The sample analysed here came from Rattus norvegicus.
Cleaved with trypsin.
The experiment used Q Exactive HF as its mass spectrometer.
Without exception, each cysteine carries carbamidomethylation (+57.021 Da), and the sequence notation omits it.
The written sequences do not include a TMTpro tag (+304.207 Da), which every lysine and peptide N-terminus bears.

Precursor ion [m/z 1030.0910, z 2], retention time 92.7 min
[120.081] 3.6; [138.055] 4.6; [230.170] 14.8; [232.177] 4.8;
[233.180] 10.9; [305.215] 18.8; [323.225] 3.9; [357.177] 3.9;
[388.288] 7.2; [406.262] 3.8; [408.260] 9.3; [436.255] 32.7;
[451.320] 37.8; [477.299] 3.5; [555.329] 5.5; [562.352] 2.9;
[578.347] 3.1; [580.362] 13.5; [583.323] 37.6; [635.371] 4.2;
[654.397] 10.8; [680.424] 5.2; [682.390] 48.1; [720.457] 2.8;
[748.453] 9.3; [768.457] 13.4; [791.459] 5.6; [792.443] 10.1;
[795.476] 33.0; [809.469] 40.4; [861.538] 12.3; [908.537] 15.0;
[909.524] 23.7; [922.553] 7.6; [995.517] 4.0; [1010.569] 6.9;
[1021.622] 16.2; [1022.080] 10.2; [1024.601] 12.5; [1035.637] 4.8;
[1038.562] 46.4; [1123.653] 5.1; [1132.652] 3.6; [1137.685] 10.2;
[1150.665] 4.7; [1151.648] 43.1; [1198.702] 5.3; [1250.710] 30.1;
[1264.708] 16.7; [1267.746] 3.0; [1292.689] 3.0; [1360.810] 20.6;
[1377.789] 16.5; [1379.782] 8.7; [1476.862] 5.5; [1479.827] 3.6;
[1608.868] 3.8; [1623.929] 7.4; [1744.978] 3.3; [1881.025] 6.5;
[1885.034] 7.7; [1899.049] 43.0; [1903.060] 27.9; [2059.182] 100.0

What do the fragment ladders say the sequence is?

Precursor (2+) at m/z 1030.0910: neutral mass 2058.167 Da.

y ions, from the C-terminus, starting at water plus a proton (19.018):
y1 451.320: +432.302 = K(+304.21)
y2 580.362: +129.042 = E
y4 809.469: +229.107 = a gap that fits Q + T (order open)
y5 908.537: +99.068 = V
y6 1021.622: +113.085 = L/I
y7 1150.665: +129.043 = E
y8 1264.708: +114.043 = N
y9 1377.789: +113.081 = L/I
y10 1476.862: +99.073 = V
y11 1623.929: +147.067 = F
From the last y ion to the whole peptide (MH+): 435.25 = M with the terminal +304.21

b ladder (N-terminus first), start = proton (1.007):
b1 436.255: +435.248 = M with the terminal +304.21
b2 583.323: +147.068 = F
b3 682.390: +99.067 = V
b4 795.476: +113.086 = L/I
b5 909.524: +114.048 = N
b6 1038.562: +129.038 = E
b7 1151.648: +113.086 = L/I
b8 1250.710: +99.062 = V
b10 1479.827: +229.117 = a gap that fits Q + T (order open)
b11 1608.868: +129.041 = E
From the last b ion to the whole peptide (MH+ - H2O): 432.30 = K(+304.21)

Result: MFVLNELV<229.117>EK, incomplete where a mass is shown. Each L may be isoleucine.

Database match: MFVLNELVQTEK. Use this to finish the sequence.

229.117 = QT (calculated 229.106)
The peptide's calculated mass is 2058.168 Da.

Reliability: almost certain, 99%
Interpreted peaks: y1 +K = 451.320, y2 +E = 580.362, y4 +QT = 809.469, y5 +V = 908.537, y6 +L = 1021.622, y7 +E = 1150.665, y8 +N = 1264.708, y9 +L = 1377.789, y10 +V = 1476.862, y11 +F = 1623.929, b1 +M = 436.255, b2 +F = 583.323, b3 +V = 682.390, b4 +L = 795.476, b5 +N = 909.524, b6 +E = 1038.562, b7 +L = 1151.648, b8 +V = 1250.710, b10 +QT = 1479.827, b11 +E = 1608.868, y2-H2O = 562.352, y4-H2O = 791.459, y4-NH3 = 792.443, y7-H2O = 1132.652, a1 = 408.260, a2 = 555.329, a3 = 654.397, a6 = 1010.569, a7 = 1123.653, precursor = 2059.182, int LNE = 357.177, immonium F = 120.081, cleaved tag = 305.215